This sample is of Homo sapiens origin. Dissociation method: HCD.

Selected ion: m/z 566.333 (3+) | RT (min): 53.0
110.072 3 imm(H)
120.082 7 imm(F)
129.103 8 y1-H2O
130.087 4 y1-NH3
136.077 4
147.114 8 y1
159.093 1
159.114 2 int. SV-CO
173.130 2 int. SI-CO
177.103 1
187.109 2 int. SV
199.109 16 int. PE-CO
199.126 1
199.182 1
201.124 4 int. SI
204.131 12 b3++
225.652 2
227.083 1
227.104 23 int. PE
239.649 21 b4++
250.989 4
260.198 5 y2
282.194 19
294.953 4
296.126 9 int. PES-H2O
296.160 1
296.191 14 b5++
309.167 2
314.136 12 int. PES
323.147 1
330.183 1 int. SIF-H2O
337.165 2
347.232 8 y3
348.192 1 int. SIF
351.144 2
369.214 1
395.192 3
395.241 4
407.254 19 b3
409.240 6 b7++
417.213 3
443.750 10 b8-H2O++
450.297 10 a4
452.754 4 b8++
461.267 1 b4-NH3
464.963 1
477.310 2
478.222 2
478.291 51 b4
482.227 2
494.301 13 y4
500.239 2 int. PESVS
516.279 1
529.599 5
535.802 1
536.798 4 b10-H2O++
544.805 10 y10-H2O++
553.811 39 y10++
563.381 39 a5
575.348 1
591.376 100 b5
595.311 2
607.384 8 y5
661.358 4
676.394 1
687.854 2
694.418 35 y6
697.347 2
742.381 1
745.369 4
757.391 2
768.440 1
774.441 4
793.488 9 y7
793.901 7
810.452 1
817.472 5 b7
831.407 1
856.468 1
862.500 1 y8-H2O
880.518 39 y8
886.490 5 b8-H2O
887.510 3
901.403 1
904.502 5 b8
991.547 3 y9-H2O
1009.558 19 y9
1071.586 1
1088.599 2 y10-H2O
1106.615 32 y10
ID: RIHALPESVSIFSLK
Assignment confidence: confident, 99%
Monoisotopic mass: 1695.9672 Da; Intensity explained: 85%; Bonds covered: 12 of 14; Precursor neutral mass: 1695.977 Da; Stretches of unproven order: R1-H3